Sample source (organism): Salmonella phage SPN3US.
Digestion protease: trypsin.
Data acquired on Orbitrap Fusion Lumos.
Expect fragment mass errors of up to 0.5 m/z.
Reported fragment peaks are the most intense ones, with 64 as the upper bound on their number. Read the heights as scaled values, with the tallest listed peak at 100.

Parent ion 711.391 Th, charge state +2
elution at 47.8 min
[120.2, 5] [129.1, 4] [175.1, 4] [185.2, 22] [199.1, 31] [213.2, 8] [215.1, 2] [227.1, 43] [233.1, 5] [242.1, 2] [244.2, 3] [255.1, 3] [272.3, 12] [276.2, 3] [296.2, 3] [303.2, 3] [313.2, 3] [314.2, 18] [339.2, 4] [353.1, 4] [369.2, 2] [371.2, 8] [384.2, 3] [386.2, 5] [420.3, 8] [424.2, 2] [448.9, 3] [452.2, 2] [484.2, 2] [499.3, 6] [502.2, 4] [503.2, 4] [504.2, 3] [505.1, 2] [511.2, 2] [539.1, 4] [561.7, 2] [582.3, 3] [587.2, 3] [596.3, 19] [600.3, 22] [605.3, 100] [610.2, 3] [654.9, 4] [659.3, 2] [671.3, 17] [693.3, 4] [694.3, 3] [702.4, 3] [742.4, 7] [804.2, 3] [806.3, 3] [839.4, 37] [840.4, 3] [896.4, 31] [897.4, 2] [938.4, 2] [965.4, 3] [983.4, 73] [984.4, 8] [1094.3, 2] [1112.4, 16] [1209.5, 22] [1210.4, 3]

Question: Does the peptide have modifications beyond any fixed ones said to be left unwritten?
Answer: No modification to report.

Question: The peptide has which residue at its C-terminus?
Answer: Arginine, symbol R.

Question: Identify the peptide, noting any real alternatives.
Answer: LVPESGPAATLNPR
P(correct): 99%
Other possibilities: none in contention

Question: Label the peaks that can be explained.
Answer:
- y1, 175.1
- y2, 272.3
- y3, 386.2
- y4, 499.3
- y5, 600.3
- y6, 671.3
- y7, 742.4
- y8, 839.4
- y8++, 420.3
- y9, 896.4
- y10, 983.4
- y11, 1112.4
- y12, 1209.5
- y12++, 605.3
- y13++, 654.9
- b2, 213.2
- y2-NH3, 255.1
- y3-NH3, 369.2
- y5-H2O, 582.3
- y10-H2O, 965.4
- y12-H2O++, 596.3
- b9-H2O, 804.2
- a2, 185.2
- p-H2O++, 702.4
- y8 isotope, 840.4
- y9 isotope, 897.4
- y10 isotope, 984.4
- y12 isotope, 1210.4